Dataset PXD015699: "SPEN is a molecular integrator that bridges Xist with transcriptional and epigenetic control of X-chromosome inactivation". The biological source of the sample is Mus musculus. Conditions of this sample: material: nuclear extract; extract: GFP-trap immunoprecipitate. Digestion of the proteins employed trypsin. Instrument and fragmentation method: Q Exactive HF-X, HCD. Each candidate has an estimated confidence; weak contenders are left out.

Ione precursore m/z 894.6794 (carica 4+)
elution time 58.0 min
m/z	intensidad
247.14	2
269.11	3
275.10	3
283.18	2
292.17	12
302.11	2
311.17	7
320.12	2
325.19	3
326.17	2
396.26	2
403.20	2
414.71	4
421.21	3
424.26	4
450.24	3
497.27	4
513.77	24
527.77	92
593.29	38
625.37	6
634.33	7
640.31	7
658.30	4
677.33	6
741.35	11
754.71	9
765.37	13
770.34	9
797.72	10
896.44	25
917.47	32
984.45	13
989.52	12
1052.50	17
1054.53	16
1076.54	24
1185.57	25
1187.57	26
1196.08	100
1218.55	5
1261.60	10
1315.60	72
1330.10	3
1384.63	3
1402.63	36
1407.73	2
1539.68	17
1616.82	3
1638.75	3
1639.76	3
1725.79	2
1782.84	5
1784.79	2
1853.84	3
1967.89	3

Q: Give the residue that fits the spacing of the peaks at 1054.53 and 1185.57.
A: Gap 131.04: methionine (M), residue mass 131.04.

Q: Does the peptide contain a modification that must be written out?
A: Yes. On the peptide: acetylation on the N-terminus.

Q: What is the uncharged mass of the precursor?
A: Multiplying (m/z − 1.00728) by 4 gives a neutral mass of 3574.688 Da.

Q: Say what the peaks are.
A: [(640.31, "y5"), (741.35, "y6 +T"), (1218.55, "y11"), (1315.60, "y12 +P"), (658.30, "y12++"), (1402.63, "y13 +S"), (1539.68, "y14 +H"), (770.34, "y14++"), (1638.75, "y15 +V"), (1725.79, "y16 +S"), (1853.84, "y18 +AG"), (1967.89, "y19 +N"), (984.45, "y19++"), (765.37, "y23+++"), (1196.08, "y24++ +P"), (797.72, "y24+++"), (1261.60, "y25++ +M"), (1052.50, "y31+++"), (421.21, "b3 +[Acetyl]-SYK"), (917.47, "b8"), (1054.53, "b9 +H"), (527.77, "b9++"), (1185.57, "b10 +M"), (593.29, "b10++"), (677.33, "b12++ +PA"), (1384.63, "y13-H2O"), (1187.57, "y24-NH3++"), (275.10, "b2-H2O"), (403.20, "b3-H2O"), (414.71, "b7-H2O++"), (450.24, "b8-H2O++"), (269.11, "int HM"), (292.17, "int YK"), (311.17, "int PAAA"), (325.19, "int PNL"), (424.26, "int PAAAL"), (497.27, "int PNLTA"), (634.33, "int PNLTAH"), (1639.76, "y15 iso1")]

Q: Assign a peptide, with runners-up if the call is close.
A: [Acetyl]-SYKPNLTAHMPAAALNAGSVHSPSTSMATSSQYR
Confidence in the match: almost certain, 99%